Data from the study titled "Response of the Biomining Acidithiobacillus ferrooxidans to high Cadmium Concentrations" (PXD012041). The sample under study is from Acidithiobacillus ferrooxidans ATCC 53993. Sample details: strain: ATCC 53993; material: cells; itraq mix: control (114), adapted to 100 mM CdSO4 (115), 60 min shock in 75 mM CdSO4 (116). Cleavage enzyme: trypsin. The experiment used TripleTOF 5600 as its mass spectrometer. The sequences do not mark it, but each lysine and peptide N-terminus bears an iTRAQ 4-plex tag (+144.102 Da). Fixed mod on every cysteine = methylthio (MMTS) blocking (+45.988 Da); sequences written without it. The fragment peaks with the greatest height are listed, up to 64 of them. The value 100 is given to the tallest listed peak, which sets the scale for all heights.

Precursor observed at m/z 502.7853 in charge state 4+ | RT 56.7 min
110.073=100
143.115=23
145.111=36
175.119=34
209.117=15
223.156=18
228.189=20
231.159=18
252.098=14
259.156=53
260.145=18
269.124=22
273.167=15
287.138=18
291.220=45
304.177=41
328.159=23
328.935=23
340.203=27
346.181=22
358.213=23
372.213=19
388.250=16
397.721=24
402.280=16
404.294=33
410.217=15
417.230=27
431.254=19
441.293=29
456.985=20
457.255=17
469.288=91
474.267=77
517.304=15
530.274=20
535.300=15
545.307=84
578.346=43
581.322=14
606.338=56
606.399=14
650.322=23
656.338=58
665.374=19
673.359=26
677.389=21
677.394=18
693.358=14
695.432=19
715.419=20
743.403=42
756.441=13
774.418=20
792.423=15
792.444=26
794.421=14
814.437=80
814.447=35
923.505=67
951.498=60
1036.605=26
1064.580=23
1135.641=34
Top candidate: NPLHHAHIAVTQAGLER 0.90
Mods: only the fixed ones
Calculated monoisotopic mass: 2007.0884 Da
Precursor mass error: +11.8 ppm
Cleavages seen: 13 of 16
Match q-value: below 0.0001
Protein's organism: Acidithiobacillus ferrooxidans
Neutral mass: 2007.112 Da
Explained peaks: 110.073 is imm(H) | 145.111 is intact tag | 175.119 is y1 | 231.159 is a1 | 259.156 is b1 | 287.138 is y2-17 | 372.213 is b5^2+ | 441.293 is a3 | 469.288 is b3 | 474.267 is y4 | 545.307 is y5 | 606.338 is b4 | 656.338 is y6-17 | 673.359 is y6 | 693.358 is y13-17^2+ | 743.403 is b5 | 774.418 is y7 | 814.447 is b6 | 923.505 is a7 | 951.498 is b7 | 1064.580 is b8 | 1135.641 is b9